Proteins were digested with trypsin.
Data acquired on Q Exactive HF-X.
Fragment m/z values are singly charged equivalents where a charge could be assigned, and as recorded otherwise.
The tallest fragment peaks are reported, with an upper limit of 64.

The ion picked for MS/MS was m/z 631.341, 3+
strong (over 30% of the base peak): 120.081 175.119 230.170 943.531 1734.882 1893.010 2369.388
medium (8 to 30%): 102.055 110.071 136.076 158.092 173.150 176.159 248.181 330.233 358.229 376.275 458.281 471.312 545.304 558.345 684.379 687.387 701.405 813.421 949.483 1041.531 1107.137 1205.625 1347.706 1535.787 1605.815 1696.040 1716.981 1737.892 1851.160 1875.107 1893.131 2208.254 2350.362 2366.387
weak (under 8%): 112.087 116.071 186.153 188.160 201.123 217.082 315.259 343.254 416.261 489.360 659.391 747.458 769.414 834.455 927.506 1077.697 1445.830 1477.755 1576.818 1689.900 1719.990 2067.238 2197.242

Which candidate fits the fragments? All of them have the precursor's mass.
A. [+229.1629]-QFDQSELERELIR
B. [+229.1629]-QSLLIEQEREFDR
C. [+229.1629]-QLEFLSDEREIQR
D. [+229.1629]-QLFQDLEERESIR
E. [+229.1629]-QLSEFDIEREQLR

Answer: E, [+229.1629]-QLSEFDIEREQLR. The number of matched b and y ions is 2 for A, 3 for B, 7 for C, 3 for D and 13 for E.

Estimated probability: 0.99
Peaks accounted for:
- tag ion, 230.170
- y7, 943.531
- y1, 175.119
- immonium F, 120.081
- b6, 949.483
- b4, 687.387
- b1, 358.229
- b9, 1347.706
- y5, 701.405
- y6-NH3, 813.421
- b2, 471.312
- b3, 558.345
- y5-NH3, 684.379
- y9, 1205.625
- immonium E, 102.055
- y4, 545.304
- y1-NH3, 158.092
- a1, 330.233
- y8-NH3, 1041.531
- y3, 416.261
- immonium R-NH3, 112.087
- a4, 659.391
- b5, 834.455